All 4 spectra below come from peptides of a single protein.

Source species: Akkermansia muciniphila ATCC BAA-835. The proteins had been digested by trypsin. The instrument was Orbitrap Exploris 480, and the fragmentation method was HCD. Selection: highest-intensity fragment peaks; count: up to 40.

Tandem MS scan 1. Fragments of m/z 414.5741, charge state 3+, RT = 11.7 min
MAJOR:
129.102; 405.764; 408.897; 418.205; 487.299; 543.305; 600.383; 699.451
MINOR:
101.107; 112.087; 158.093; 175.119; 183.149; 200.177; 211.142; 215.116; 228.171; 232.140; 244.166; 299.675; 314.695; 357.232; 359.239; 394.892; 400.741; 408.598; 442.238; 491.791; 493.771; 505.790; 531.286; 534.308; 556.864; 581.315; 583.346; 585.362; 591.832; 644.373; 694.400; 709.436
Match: RVADRLIGEGR
Certainty: 0.99
Not ruled out: -
Peak assignments: precursor-NH3+++ = 408.897, y10++ = 543.305, y4 = 418.205, y7++ = 400.741, b9++ = 505.790, y2 = 232.140, y1 = 175.119, y5 = 531.286, b4 = 442.238, y9++ = 493.771, y6 = 644.373, b5++ = 299.675, b5-NH3 = 581.315, b6-NH3 = 694.400, R-NH3 immonium = 112.087, b10++ = 534.308, y1-NH3 = 158.093, y2-NH3 = 215.116
Probable co-eluting peptide: KVLQLAR (2+), giving b2 = 228.171, y3 = 359.239, y4 = 487.299, y5 = 600.383, y6 = 699.451

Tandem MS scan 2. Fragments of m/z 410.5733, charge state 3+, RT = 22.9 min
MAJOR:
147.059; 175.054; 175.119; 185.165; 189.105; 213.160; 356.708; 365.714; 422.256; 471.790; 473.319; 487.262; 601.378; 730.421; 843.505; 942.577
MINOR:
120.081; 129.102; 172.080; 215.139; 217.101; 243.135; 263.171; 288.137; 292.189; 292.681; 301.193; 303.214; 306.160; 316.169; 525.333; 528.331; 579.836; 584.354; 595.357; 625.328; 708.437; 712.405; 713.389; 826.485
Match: ACIVLEQGLKR
Certainty: 0.99
Not ruled out: -
Peak assignments: y7++ = 422.256, y6 = 730.421, y8++ = 471.790, y7 = 843.505, int IV-CO = 185.165, y5 = 601.378, a2 = 147.059, y4 = 473.319, int IV = 213.160, y6-H2O++ = 356.708, y6++ = 365.714, b2 = 175.054, y1 = 175.119, int CI-CO = 189.105, y8 = 942.577, int LE-CO = 215.139, b3 = 288.137, int CI = 217.101, y9++ = 528.331, int LE = 243.135, y5++ = 301.193, int CIV = 316.169, y10++ = 579.836, y5-NH3 = 584.354, y6-H2O = 712.405, y5-NH3++ = 292.681, y2 = 303.214, y6-NH3 = 713.389, y7-NH3 = 826.485

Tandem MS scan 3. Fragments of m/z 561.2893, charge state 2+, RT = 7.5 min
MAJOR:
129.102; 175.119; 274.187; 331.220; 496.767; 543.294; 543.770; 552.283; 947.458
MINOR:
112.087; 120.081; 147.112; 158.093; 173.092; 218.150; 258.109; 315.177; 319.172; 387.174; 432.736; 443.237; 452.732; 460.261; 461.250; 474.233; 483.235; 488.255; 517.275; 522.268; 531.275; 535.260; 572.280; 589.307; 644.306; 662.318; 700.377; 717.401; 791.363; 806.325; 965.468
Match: EAGFKEERR
Certainty: 0.99
Not ruled out: -
Peak assignments: precursor-H2O++ = 552.283, y8++ = 496.767, y1 = 175.119, b8 = 947.458, y2 = 331.220, y7++ = 461.250, b7 = 791.363, y8-NH3++ = 488.255, R-NH3 immonium = 112.087, y5-NH3 = 700.377, F immonium = 120.081, y4-NH3 = 572.280, y7-NH3++ = 452.732, a2 = 173.092, y3 = 460.261, y4 = 589.307, b6-H2O = 644.306, b6 = 662.318, y6++ = 432.736, y1-NH3 = 158.093, y3-NH3 = 443.237, b7-H2O++ = 387.174, b3 = 258.109, b8++ = 474.233, y5 = 717.401

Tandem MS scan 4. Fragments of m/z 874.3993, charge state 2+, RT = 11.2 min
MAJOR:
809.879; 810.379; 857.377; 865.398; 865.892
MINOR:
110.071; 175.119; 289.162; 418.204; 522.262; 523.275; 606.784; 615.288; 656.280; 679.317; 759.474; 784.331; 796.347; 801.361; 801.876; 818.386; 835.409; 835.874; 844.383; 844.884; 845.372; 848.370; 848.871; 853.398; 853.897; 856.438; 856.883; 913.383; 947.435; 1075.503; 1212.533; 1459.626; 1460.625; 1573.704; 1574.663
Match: EGGFQHQEGGFRENR
Certainty: 0.99
Not ruled out: -
Peak assignments: precursor-NH3++ = 865.892, precursor-H2O++ = 865.398, y14++ iso1 = 810.379, y14++ = 809.879, y2 = 289.162, y1 = 175.119, y7 = 835.409, b8 = 913.383, y10++ = 615.288, y9-NH3 = 1075.503, b13 iso1 = 1460.625, y8-NH3 = 947.435, y7-NH3 = 818.386, b13 = 1459.626, b6 = 656.280, y14-NH3++ = 801.361, b7 = 784.331, y11++ = 679.317, y10-NH3++ = 606.784, H immonium = 110.071, b14 = 1573.704, y10-NH3 = 1212.533, y3 = 418.204

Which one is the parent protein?
Pseudouridine synthase (Amuc_0242, B2UMD6).

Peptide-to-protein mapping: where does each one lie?
RVADRLIGEGR (29-39), ACIVLEQGLKR (184-194), EAGFKEERR (348-356), EGGFQHQEGGFRENR (373-387).

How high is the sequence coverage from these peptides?
The peptides cover 46 of the 467 residues, i.e. 10%.